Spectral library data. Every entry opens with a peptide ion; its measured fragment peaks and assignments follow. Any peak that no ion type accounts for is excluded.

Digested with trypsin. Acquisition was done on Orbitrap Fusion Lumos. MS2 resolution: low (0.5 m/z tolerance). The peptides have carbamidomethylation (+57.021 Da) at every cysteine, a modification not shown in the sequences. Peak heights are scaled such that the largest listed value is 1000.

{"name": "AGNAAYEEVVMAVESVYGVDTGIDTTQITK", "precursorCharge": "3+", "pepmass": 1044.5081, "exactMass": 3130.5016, "ions": [[590.4, 133, "y5+"], [659.3, 157, "b7-H2O+"], [677.3, 125, "b7+"], [691.4, 268, "y6+"], [789.3, 177, "b8-NH3+"], [806.4, 476, "b8+ or y7+"], [888.5, 243, "b9-NH3+"], [905.5, 352, "b9+"], [919.6, 157, "y8+"], [976.6, 576, "y9+"], [987.6, 229, "b10-NH3+"], [1004.5, 534, "b10+"], [1077.6, 503, "y10+"], [1135.6, 352, "b11+"], [1175.7, 219, "y11-NH3+"], [1192.7, 787, "y11+"], [1206.6, 611, "b12+"], [1273.7, 150, "y12-H2O+"], [1288.7, 136, "b13-NH3+"], [1291.7, 303, "y12+"], [1305.8, 285, "b13+"], [1348.7, 1000, "y13+"], [1503.8, 135, "b15-H2O+"], [1511.8, 704, "y14+"]]}
Match confidence: 99%